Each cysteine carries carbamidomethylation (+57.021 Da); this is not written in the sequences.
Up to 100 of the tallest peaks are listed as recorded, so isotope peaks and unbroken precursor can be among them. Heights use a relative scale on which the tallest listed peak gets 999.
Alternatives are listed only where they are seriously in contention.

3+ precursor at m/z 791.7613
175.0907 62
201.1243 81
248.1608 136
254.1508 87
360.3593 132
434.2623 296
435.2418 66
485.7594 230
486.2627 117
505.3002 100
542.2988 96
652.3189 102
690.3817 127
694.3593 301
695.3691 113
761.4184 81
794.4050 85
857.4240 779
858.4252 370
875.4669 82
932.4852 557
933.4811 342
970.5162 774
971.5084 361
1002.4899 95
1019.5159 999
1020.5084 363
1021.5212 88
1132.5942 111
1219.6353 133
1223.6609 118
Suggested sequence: M[Oxidation]KYLAAYLLASLSGNANAASVTK
Certainty: high, 99%
PTMs: oxidation on M1 | Mass error: +8.9 ppm | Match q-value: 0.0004 | From protein: Large ribosomal subunit protein P2 (rplp2, P22683) | Location: 1-23 | Neutral mass: 2372.262 Da
Assignments:
- 248.16: y2
- 434.26: y4
- 505.30: y5
- 690.38: y7
- 761.42: y8
- 875.47: y9
- 932.49: y10
- 1019.52: y11
- 1132.59: y12
- 1219.64: y13
- 694.36: b6
- 857.42: b7
- 970.52: b8
- 485.76: b8^2
- 542.30: b9^2
- 1002.49: y11-NH3
- 1223.66: b11-H2O
- 201.12: internal-SL
- 486.26: b8^2 isotope
- 695.37: b6 isotope
- 858.43: b7 isotope
- 933.48: y10 isotope

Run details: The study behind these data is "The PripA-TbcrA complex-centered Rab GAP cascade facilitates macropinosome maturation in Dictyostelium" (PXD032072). Source species: Dictyostelium discoideum. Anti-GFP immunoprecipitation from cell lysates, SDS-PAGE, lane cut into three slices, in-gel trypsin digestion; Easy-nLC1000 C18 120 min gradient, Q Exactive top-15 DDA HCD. The digest was prepared with trypsin. Tandem mass spectra were obtained on Q Exactive by means of HCD fragmentation.